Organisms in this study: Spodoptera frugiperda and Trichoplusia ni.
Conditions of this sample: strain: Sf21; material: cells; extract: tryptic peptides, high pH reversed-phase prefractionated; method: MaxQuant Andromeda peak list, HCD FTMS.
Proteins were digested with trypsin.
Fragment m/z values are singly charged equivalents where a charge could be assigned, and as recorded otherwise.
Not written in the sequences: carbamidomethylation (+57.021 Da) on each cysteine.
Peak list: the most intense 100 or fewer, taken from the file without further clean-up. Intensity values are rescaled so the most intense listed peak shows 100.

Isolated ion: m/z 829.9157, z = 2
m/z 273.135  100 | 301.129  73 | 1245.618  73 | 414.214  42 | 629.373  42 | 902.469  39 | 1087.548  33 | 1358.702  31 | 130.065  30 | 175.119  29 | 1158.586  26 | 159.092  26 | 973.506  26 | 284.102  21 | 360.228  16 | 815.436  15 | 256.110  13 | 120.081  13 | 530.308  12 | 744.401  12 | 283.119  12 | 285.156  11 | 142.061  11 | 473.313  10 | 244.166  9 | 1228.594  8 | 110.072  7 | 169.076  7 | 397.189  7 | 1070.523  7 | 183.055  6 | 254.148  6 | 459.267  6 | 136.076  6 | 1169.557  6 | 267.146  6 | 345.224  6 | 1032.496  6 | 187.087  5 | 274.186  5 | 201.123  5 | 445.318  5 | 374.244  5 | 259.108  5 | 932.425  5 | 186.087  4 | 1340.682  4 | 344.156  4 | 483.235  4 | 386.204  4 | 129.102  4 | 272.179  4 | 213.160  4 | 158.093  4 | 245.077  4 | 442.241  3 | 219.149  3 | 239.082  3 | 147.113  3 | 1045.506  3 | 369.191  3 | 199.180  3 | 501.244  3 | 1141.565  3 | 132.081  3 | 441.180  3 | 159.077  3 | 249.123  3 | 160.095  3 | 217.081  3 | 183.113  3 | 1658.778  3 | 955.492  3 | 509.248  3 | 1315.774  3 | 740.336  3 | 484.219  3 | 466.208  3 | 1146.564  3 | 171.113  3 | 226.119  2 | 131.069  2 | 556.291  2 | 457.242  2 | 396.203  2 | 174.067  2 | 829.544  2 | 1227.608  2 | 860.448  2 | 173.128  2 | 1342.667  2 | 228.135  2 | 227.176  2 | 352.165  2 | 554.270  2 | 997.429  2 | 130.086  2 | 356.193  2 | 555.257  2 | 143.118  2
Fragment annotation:
int(VA-CO) 143.118
y1-NH3 158.093
int(SA) 159.077
immonium W 159.092
immonium W iso1 160.095
int(VA) 171.113
int(LS-CO) 173.128
y1 175.119
int(LS-H2O) 183.113
int(AN) 186.087
int(LS) 201.123
a2 273.135
y2 274.186
b2-H2O 283.119
b2-NH3 284.102
int(VAN) 285.156
b2 301.129
int(SANA) 344.156
y3 345.224
int(VANA) 356.193
int(LSAN) 386.204
b3-H2O 396.203
b3-NH3 397.189
b3 414.214
y4-NH3 442.241
y4 459.267
b4-H2O 483.235
b4-NH3 484.219
b4 501.244
y5 530.308
b5-H2O 554.270
b5-NH3 555.257
y6 629.373
b7-NH3 740.336
y7 744.401
y8 815.436
y9 902.469
y10-H2O 955.492
y10 973.506
y11-NH3 1070.523
y11 1087.548
y12-NH3 1141.565
y12 1158.586
y13-H2O 1227.608
y13-NH3 1228.594
y13 1245.618
y14-H2O 1340.682
y14 1358.702
Proposed sequence: NWLSANASADVANAVR [99%]
Elemental formula: C70H111N23O24
Mass error: -0.2 ppm
Explained intensity: 74%
Bond coverage: 14 of 15
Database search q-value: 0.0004
Protein match: Triosephosphate isomerase (LOC118263360, A0A2H1VCN8)
Taxon: Spodoptera frugiperda
Stretches of unproven order: N1-W2